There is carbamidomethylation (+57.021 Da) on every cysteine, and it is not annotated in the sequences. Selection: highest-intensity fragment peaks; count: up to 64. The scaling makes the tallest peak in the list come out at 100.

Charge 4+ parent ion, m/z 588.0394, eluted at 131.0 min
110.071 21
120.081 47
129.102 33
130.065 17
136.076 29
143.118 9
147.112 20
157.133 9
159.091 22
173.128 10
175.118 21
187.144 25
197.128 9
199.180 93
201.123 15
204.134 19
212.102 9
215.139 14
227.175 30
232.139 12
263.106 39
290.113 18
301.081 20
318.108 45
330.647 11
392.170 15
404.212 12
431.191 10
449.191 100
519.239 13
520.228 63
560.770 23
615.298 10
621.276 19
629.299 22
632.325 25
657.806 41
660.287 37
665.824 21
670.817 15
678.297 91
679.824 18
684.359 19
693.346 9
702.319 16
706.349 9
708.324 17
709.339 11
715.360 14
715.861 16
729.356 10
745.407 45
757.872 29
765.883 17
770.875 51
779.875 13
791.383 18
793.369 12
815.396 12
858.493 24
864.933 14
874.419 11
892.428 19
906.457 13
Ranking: {"IIFASLPNPEHTVTIGTAGCGR with a calcium ion in place of two protons (+37.947 Da) (unlocalised)": 0.90}
Observed mass: 2348.128 Da
Labelled peaks: H immonium (110.071), F immonium (120.081), int SL-CO (173.128), y1 (175.118), int TI-CO (187.144), int TI-H2O (197.128), a2 (199.180), int SL (201.123), int PN (212.102), int TI (215.139), b2 (227.175), y2 (232.139), y7-H2O++ (330.647), y3 (392.170), y4 (449.191), y5 (520.228), y12++ (615.298), y6 (621.276), b11++ (629.299), y7-H2O (660.287), b12-H2O++ (670.817), y7 (678.297), b12++ (679.824), y20+++ (708.324), b13++ (729.356), b14-H2O++ (770.875), b14++ (779.875), y8 (791.383), b16++ (864.933), y9-H2O (874.419), y9 (892.428), b17-H2O++ (906.457)

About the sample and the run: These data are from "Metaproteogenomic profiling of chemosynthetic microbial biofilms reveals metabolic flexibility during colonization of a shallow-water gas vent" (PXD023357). Sample details: organism: microbial mat metagenome (Epsilon- and Gammaproteobacteria); material: filamentous microbial biofilm; setting: shallow-water marine gas vent, about 3 m depth; extract: total protein, Laemmli buffer and urea, in-gel trypsin digest; method: label-free nanoLC-MS/MS, C18, Q Exactive HF, data-dependent acquisition. Proteins were subjected to digestion with trypsin.